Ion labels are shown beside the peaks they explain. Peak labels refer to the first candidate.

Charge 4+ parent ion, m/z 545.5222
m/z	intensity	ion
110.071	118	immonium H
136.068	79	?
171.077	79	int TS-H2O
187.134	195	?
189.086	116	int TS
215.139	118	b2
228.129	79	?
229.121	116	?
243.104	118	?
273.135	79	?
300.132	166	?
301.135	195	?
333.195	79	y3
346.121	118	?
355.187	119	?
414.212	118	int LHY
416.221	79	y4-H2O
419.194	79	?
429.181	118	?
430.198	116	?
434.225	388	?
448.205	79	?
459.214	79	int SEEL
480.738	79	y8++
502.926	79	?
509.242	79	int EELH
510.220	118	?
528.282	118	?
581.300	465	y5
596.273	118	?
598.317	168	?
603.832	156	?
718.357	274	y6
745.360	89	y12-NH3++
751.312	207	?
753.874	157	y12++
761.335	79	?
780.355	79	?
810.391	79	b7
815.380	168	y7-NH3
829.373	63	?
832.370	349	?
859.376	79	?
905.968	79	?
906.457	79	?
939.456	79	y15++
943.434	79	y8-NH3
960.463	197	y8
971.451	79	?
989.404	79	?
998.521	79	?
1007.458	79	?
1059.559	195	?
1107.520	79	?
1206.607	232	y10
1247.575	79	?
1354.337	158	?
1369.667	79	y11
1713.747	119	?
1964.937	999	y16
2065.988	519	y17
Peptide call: ITSEELHYFVQNHFTSAR
Certainty: 99%
Modifications: none
Monoisotopic mass: 2178.0494 Da
Precursor error: +4.7 ppm
Matched intensity: 48%
Bond coverage: 10 of 17
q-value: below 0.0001
Protein: Cytochrome b-c1 complex subunit 2, mitochondrial (Uqcrc2, Q9DB77)
Position in protein: 200-217
Taxon: Mus musculus
Precursor neutral mass: 2178.060 Da

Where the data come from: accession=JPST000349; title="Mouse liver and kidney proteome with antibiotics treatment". Sample from Mus musculus. Protease used: trypsin. Note that the instrument was TripleTOF 5600.